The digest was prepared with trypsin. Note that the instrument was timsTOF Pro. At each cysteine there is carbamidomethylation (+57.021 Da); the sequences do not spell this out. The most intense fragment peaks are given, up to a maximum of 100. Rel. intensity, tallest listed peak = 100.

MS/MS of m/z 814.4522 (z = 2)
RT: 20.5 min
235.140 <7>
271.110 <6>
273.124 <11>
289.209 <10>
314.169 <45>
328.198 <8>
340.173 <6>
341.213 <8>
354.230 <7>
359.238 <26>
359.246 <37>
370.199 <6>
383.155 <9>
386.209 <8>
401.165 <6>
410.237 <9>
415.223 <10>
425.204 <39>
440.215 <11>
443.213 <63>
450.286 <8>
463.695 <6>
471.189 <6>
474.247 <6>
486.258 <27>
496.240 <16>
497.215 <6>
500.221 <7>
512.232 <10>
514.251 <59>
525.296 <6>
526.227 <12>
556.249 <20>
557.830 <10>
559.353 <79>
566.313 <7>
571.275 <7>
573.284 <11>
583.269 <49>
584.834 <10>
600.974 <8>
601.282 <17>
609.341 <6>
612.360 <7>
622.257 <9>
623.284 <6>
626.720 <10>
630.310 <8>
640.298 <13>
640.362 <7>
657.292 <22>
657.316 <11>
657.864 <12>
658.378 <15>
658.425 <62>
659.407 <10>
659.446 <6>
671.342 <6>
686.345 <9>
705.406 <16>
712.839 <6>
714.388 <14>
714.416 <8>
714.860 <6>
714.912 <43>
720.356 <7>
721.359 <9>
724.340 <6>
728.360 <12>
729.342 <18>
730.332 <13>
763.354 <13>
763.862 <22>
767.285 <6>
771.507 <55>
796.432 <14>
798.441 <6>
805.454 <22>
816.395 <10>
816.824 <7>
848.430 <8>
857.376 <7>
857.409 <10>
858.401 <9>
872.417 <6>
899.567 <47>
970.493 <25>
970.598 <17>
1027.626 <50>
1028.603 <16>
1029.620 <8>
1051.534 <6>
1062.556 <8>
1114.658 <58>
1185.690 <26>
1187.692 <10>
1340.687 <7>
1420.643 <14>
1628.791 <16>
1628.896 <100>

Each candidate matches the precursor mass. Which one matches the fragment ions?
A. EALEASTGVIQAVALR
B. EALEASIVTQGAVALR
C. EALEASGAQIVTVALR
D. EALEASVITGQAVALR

EALEASGAQIVTVALR, listed as C. The counts of b and y ions that match are 12 for A, 12 for B, 21 for C and 12 for D.

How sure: 99%
What each peak is:
b3+ 314.169
y3+ 359.238
b4-H2O+ 425.204
b4+ 443.213
y8++ 450.286
a5+ 486.258
b5-H2O+ 496.240
b5+ 514.251
y11++ 557.830
y5+ 559.353
a6+ 573.284
b6-H2O+ 583.269
y12-NH3++ 584.834
b6+ 601.282
b7-H2O+ 640.298
y13++ 657.864
y6+ 658.425
y14-H2O++ 705.406
y14++ 714.416
b8+ 729.342
y7+ 771.507
parent-H2O++ 805.454
b9+ 857.409
y8+ 899.567
b10+ 970.493
y9+ 970.598
y10+ 1027.626
b11-H2O+ 1051.534
y11+ 1114.658
y12+ 1185.690
b14+ 1340.687